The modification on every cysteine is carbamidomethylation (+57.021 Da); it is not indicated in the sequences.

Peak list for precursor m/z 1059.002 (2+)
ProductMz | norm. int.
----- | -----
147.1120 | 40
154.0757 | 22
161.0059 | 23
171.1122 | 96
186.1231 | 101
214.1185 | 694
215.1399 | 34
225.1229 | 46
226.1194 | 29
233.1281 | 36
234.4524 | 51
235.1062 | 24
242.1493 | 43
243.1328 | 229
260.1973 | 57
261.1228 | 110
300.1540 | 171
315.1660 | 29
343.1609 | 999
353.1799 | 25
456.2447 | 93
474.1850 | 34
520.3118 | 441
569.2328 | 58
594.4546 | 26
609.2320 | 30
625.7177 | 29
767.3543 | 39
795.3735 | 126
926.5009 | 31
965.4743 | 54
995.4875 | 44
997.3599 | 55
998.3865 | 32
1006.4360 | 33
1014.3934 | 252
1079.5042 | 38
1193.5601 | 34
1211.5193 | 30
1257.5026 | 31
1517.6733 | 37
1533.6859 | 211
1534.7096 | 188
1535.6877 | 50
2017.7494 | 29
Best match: [+43.0058]-GLELQPQDNNGLCDPYIK - 99%
Mods: carbamylation on the N-terminus
Formula: C90H141N25O32S
Bond coverage: 10 of 17
Protein match: Myoferlin (MYOF, Q9NZM1)
Residues: 1562-1579
Taxon: Homo sapiens
Residues the ladder does not order: G1-L2, P6-D8, G11-L12, C13-D14, P15-Y16
Labelled peaks:
y1 147.1120
y2 260.1973
y4 520.3118
y6 795.3735
y8 965.4743
y10 1193.5601
y13 1533.6859
y13^2+ 767.3543
b2 214.1185
b3 343.1609
b4 456.2447
a2 186.1231
a3 315.1660
internal GL 171.1122
internal LE-CO 215.1399
internal LE-H2O 225.1229
internal QP 226.1194
internal PY-CO 233.1281
internal LQ 242.1493
internal LE 243.1328
internal PY 261.1228
internal PQDNN 569.2328

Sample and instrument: The sample was obtained from Homo sapiens. Recorded for this sample: material: lung tissue; clinical group: lung squamous cell carcinoma tumor; method: label-free LC-MS/MS, Q Exactive, basic reversed-phase fractionation; fraction: bRPLC fraction 09. The proteins had been digested by trypsin. The experiment used HCD for fragmentation.